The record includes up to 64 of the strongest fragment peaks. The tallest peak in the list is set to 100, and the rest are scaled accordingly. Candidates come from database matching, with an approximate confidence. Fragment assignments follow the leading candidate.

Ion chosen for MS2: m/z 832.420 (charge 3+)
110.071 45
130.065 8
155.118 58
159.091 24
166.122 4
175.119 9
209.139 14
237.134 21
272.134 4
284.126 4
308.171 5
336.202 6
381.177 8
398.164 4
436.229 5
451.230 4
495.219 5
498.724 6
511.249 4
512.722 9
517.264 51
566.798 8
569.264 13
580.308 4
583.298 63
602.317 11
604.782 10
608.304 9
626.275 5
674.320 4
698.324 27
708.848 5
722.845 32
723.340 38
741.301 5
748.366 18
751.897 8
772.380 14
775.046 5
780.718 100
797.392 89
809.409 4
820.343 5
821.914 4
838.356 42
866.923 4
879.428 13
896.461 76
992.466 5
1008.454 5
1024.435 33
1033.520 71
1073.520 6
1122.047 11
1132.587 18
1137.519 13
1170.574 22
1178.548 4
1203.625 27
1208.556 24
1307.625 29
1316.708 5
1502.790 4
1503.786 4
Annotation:
y1 +R: 175.119
y3 +FN: 436.229
y4 +F: 583.298
y5 +D: 698.324
y6 +V: 797.392
y7 +V: 896.461
y8 +H: 1033.520
y8++: 517.264
y9 +V: 1132.587
y9++: 566.798
y10 +A: 1203.625
y10++: 602.317
y11 +I: 1316.708
y12 +W: 1502.790
y12++: 751.897
y13++ +D: 809.409
y14++ +D: 866.923
y18++: 1073.520
y19++ +P: 1122.047
y19+++: 748.366
y20++ +P: 1170.574
y20+++: 780.718
y2-NH3: 272.134
y7-NH3: 879.428
internal-VH-CO: 209.139
internal-VH: 237.134
internal-PGE: 284.126
internal-AVH: 308.171
internal-VHV: 336.202
internal-PPGE: 381.177
internal-PGEN: 398.164
internal-HVVD: 451.230
internal-PPGEN: 495.219
internal-PGENI: 511.249
internal-PPGENI: 608.304
internal-PGENID: 626.275
immonium H: 110.071
immonium W: 159.091
y12 isotope: 1503.786
Best hit: (ac)-LPPGENIDDWIAVHVVDFFNR
Assignment confidence: 99%
Theoretical neutral mass: 2494.2281 Da
Share of listed intensity explained: 68%
Cleavages seen: 16 of 20
Stretches of unproven order: G4-I7, F19-N20

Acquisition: Biological source: Homo sapiens. The protease here was trypsin. The peptide ions were fragmented by HCD.